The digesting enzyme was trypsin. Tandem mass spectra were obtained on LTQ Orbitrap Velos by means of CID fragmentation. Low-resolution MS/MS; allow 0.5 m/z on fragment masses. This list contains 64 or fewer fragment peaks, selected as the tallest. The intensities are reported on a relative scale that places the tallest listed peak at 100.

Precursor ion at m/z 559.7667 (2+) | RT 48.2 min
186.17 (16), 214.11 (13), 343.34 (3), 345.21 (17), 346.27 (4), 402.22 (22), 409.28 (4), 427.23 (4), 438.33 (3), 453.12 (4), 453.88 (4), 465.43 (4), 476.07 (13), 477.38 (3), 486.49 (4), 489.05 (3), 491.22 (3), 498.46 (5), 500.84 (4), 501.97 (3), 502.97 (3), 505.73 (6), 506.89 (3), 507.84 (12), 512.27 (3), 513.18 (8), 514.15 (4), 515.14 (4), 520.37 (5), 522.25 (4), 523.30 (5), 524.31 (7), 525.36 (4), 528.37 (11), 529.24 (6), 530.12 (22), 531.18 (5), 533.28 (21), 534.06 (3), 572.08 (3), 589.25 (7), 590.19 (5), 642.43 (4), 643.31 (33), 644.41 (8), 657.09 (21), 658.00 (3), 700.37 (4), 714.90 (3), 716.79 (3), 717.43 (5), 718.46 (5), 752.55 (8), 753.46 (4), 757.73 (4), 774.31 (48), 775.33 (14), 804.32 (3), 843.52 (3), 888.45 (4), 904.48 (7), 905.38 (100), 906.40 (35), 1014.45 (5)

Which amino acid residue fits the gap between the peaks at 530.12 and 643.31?
That is a gap of 113.19, so it matches leucine or isoleucine (L/I) (residue mass 113.08).

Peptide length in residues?
Its length is 9 residues.

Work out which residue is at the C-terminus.
Lysine [K].

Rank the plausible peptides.
NVMMIQSC[Carbamidomethyl]K[Label:13C(6)15N(2)] (0.99)

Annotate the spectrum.
- a2, 186.17
- b2, 214.11
- b3, 345.21
- y3, 402.22
- b4, 476.07
- y4-H2O, 512.27
- y4-NH3, 513.18
- y4, 530.12
- y4 M+1, 531.18
- b5, 589.25
- y5, 643.31
- y5 M+1, 644.41
- b6-NH3, 700.37
- b6, 717.43
- y6, 774.31
- y6 M+1, 775.33
- b7, 804.32
- y7-NH3, 888.45
- y7, 905.38
- y7 M+1, 906.40